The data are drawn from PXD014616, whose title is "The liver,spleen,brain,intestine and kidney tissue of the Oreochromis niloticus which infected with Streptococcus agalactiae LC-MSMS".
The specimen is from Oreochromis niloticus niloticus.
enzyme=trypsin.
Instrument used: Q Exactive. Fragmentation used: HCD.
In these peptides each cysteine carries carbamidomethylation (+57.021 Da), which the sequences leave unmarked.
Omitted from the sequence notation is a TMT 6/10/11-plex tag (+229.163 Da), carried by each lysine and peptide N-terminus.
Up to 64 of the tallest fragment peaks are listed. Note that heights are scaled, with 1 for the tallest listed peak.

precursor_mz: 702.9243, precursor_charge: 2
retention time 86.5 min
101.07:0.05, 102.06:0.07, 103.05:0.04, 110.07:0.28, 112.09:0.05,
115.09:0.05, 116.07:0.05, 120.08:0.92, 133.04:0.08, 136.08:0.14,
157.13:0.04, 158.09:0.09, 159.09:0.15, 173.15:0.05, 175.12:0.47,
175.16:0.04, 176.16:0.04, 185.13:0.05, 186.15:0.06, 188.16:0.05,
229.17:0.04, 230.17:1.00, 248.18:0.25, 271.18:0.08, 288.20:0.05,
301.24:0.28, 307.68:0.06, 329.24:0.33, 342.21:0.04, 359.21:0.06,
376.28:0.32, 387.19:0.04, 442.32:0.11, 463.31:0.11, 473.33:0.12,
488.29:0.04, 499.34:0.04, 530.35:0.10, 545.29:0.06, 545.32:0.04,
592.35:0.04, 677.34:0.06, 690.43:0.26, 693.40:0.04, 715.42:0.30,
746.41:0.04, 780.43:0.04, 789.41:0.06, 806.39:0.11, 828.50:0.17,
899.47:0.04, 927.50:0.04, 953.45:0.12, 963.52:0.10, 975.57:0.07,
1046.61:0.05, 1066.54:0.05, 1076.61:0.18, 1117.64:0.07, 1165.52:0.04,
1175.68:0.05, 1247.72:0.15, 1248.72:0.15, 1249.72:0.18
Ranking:
* VLGTDLFAALR [high]
Modified residues: only the fixed ones | Theoretical neutral mass: 1403.8339 Da | Residues the ladder does not order: T4-D5
Identified fragments:
101.07:0.05 = unknown, 102.06:0.07 = unknown, 103.05:0.04 = unknown, 110.07:0.28 = unknown, 112.09:0.05 = imm. R-NH3,
115.09:0.05 = unknown, 116.07:0.05 = unknown, 120.08:0.92 = imm. F, 133.04:0.08 = unknown, 136.08:0.14 = unknown,
157.13:0.04 = int(AL-CO), 158.09:0.09 = y1-NH3, 159.09:0.15 = unknown, 173.15:0.05 = unknown, 175.12:0.47 = y1,
175.16:0.04 = unknown, 176.16:0.04 = unknown, 185.13:0.05 = int(AL), 186.15:0.06 = unknown, 188.16:0.05 = unknown,
229.17:0.04 = unknown, 230.17:1.00 = whole tag, 248.18:0.25 = unknown, 271.18:0.08 = y2-NH3, 288.20:0.05 = y2,
301.24:0.28 = a1, 307.68:0.06 = unknown, 329.24:0.33 = b1, 342.21:0.04 = y3-NH3, 359.21:0.06 = unknown,
376.28:0.32 = unknown, 387.19:0.04 = int(LGTD), 442.32:0.11 = b2, 463.31:0.11 = unknown, 473.33:0.12 = unknown,
488.29:0.04 = unknown, 499.34:0.04 = b3, 530.35:0.10 = unknown, 545.29:0.06 = unknown, 545.32:0.04 = unknown,
592.35:0.04 = unknown, 677.34:0.06 = unknown, 690.43:0.26 = y6, 693.40:0.04 = unknown, 715.42:0.30 = b5,
746.41:0.04 = unknown, 780.43:0.04 = unknown, 789.41:0.06 = unknown, 806.39:0.11 = unknown, 828.50:0.17 = b6,
899.47:0.04 = unknown, 927.50:0.04 = unknown, 953.45:0.12 = unknown, 963.52:0.10 = y9, 975.57:0.07 = b7,
1046.61:0.05 = b8, 1066.54:0.05 = unknown, 1076.61:0.18 = y10, 1117.64:0.07 = b9, 1165.52:0.04 = unknown,
1175.68:0.05 = unknown, 1247.72:0.15 = unknown, 1248.72:0.15 = unknown, 1249.72:0.18 = unknown